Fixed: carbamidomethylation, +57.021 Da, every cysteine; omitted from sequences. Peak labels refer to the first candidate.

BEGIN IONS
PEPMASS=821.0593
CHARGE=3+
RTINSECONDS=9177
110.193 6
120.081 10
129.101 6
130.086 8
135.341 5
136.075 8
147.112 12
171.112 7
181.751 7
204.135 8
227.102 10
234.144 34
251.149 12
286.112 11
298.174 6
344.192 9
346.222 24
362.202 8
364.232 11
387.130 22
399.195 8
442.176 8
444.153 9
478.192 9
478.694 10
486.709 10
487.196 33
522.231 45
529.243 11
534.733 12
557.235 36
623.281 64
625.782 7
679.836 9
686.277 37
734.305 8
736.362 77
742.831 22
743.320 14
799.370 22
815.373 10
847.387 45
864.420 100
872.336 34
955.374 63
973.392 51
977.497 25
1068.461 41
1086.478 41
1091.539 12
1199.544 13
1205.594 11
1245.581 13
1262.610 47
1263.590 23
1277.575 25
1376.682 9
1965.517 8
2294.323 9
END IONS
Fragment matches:
mz,ion
147.112,y1 +K
234.144,y2 +S
362.202,y3 +Q
522.231,y4 +C
623.281,y5 +T
736.362,y6 +L
864.420,y7 +Q
977.497,y8 +I
1091.539,y9 +N
1205.594,y10 +N
1262.610,y11 +G
227.102,b2 +PE
387.130,b3 +C
444.153,b4 +G
557.235,b5 +I
686.277,b6 +E
872.336,b8 +GE
973.392,b9 +T
1086.478,b10 +I
1199.544,b11 +I
129.101,y1-H2O
130.086,y1-NH3
344.192,y3-H2O
847.387,y7-NH3
1245.581,y11-NH3
679.836,y12-NH3++
955.374,b9-H2O
1068.461,b10-H2O
529.243,a5
815.373,p-NH3+++
171.112,internal GI
286.112,internal GNN
399.195,internal IGNN
Best hit: PECGIEGETIIGNNIQLTCQSK (99%)
Modifications: only the fixed ones; Cleavages seen: 19 of 21; From protein: Cell surface A33 antigen (GPA33, Q99795); Measured neutral mass: 2460.156 Da; Residues whose order the peaks leave open: P1-E2, G7-E8

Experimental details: Derived from Homo sapiens. Peptides were produced with trypsin as the protease. Peptide fragmentation: HCD.